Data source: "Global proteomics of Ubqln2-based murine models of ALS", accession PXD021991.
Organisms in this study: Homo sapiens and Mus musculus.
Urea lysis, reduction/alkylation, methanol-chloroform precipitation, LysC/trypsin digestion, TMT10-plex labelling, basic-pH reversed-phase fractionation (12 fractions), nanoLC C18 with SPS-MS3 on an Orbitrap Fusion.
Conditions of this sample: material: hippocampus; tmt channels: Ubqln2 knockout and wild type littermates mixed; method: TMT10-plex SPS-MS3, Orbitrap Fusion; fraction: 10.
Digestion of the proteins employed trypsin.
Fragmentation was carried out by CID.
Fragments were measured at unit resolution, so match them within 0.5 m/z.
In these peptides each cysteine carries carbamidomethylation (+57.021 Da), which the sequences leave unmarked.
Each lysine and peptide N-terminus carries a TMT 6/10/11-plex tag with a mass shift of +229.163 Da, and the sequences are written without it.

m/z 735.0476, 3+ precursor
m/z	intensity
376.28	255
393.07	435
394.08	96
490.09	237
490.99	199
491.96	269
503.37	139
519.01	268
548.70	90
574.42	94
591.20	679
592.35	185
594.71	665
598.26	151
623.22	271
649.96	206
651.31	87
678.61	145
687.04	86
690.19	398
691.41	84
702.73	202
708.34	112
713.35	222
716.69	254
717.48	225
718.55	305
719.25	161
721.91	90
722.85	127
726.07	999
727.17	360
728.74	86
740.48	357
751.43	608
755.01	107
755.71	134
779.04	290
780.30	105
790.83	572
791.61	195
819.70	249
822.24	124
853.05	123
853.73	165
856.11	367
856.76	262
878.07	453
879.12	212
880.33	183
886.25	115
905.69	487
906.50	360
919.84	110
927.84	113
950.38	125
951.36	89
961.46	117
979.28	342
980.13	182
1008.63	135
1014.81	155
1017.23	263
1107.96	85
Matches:
1. VSPNLPCVVQEGAMVM[+15.9949]AR, fairly confident
Modifications: oxidation on M16; Calculated mass: 2202.1162 Da; Error: +2.2 ppm; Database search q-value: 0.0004; Source protein: Pyrroline-5-carboxylate reductase 3 (Pycr3, Q9DCC4); Location: 123-140; Protein's organism: Mus musculus
Fragment annotation: 393.07 is y3, 394.08 is y3 M+1, 598.26 is b9(2+), 623.22 is y5, 740.48 is b5, 751.43 is y7, 790.83 is b13(2+), 905.69 is b15(2+), 979.28 is b16(2+)